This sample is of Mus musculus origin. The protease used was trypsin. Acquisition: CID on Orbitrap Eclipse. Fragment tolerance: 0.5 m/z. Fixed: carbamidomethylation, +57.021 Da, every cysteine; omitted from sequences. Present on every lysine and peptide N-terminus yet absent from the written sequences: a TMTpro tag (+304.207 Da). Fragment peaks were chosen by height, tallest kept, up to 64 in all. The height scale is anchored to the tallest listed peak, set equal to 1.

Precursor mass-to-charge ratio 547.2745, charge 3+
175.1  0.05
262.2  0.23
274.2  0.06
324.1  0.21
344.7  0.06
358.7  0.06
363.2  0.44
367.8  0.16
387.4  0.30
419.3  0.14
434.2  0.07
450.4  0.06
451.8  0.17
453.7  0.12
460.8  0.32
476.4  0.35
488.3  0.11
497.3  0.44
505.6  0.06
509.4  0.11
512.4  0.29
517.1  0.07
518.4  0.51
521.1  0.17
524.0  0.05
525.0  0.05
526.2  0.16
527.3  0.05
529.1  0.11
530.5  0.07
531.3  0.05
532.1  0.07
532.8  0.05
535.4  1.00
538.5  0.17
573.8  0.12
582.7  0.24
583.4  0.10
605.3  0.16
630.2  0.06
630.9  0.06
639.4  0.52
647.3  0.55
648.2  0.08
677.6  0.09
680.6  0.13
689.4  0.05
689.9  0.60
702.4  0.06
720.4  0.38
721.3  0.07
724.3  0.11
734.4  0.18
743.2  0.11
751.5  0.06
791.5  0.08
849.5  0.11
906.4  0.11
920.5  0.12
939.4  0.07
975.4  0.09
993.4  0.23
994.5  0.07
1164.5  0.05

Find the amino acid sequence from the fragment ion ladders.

The precursor has m/z 547.2745 and charge 3+, which gives a neutral mass of 1638.802 Da.

y ladder (C-terminus first), start = water + proton (19.018):
y1 175.1: +156.1 = R
y2 262.2: +87.1 = S
y3 363.2: +101.0 = T
y4 476.4: +113.2 = L/I
y5 605.3: +128.9 = E
y6 720.4: +115.1 = D
y7 849.5: +129.1 = E
y8 906.4: +56.9 = G
y9 993.4: +87.0 = S
Last y ion to whole peptide (MH+): 646.4 = a gap consistent with R + W, after taking off the terminal +304.21

From the N-terminus, the b series, with one proton (1.007) as its origin:
b1 419.3: +418.3 = N with the terminal +304.21
b3 647.3: +228.0 = a gap consistent with D + L/I, or E + V, or M + P, or N + N
b4 734.4: +87.1 = S
b5 791.5: +57.1 = G
b6 920.5: +129.0 = E
b8 1164.5: +244.0 = a gap consistent with D + E, or F + P, or L/I + M, or M(+15.99) + P

From these steps alone: N<gap 228.0>SGEDELTSR. Each L may be isoleucine.

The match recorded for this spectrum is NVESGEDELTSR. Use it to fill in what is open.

VE weighs 228.111, for the gap of 228.0.
The peptide's calculated mass is 1638.802 Da.

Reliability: very high
Labelled peaks: 175.1 = y1; 262.2 = y2; 363.2 = y3; 476.4 = y4; 605.3 = y5; 720.4 = y6; 849.5 = y7; 906.4 = y8; 453.7 = y8++; 993.4 = y9; 497.3 = y9++; 419.3 = b1; 647.3 = b3; 734.4 = b4; 367.8 = b4++; 791.5 = b5; 920.5 = b6; 460.8 = b6++; 1164.5 = b8; 582.7 = b8++; 639.4 = b9++; 689.9 = b10++; 702.4 = y6-H2O; 975.4 = y9-H2O; 488.3 = y9-H2O++; 451.8 = b6-H2O++; 509.4 = b7-H2O++; 573.8 = b8-H2O++; 724.3 = b11-H2O++; 518.4 = b2 or b7++; 648.2 = b3 iso1; 721.3 = y6 iso1; 994.5 = y9 iso1